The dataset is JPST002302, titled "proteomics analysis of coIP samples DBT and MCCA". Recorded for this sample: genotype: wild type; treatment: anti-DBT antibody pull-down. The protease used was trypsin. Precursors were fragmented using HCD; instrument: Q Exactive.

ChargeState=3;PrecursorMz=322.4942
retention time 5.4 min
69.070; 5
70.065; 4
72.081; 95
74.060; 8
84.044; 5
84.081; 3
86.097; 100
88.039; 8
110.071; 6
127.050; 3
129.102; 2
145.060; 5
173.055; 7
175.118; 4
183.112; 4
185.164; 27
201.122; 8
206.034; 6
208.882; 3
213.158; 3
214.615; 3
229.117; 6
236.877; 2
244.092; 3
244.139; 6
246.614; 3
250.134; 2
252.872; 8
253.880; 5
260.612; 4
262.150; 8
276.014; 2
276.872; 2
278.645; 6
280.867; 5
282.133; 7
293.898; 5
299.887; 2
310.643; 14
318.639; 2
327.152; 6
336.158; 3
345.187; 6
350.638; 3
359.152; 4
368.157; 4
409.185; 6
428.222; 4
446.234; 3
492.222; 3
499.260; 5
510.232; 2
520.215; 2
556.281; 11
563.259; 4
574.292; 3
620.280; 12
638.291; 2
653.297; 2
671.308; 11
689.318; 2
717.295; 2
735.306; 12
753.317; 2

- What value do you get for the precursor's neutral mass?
  First m/z − 1.00728, then × 3: 964.461 Da.

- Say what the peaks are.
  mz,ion
175.118,y(1)
262.150,y(2)
409.185,y(3)
510.232,y(4)
638.291,y(6)
753.317,y(7)
213.158,b(2)
244.139,y(2)-H2O
345.187,y(3)-CH4SO
446.234,y(4)-CH4SO
492.222,y(4)-H2O
246.614,y(4)-H2O^2
563.259,y(5)-H2O
282.133,y(5)-H2O^2
574.292,y(6)-CH4SO
620.280,y(6)-H2O
310.643,y(6)-H2O^2
689.318,y(7)-CH4SO
735.306,y(7)-H2O
368.157,y(7)-H2O^2
185.164,a(2)
145.060,internal DG-CO
173.055,internal DG
201.122,internal ID-CO
229.117,internal ID
244.092,internal DGA
72.081,immonium V
74.060,immonium T
86.097,immonium L/I
88.039,immonium D

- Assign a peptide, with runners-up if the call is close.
  VIDGATM(+15.99)SR
Estimated confidence: 99%
Lower-ranked matches: none in contention

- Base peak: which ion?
  Peak m/z 86.097 -> immonium L/I: the immonium ion of leucine or isoleucine.

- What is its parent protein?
  Lipoamide acyltransferase component of branched-chain alpha-keto acid dehydrogenase complex, mitochondrial (Dbt, P53395), residues 454 to 462.

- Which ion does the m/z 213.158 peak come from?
  It is b(2) at m/z 213.158: the first 2 residues (VI), charge 1+.

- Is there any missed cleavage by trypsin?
  Zero missed sites.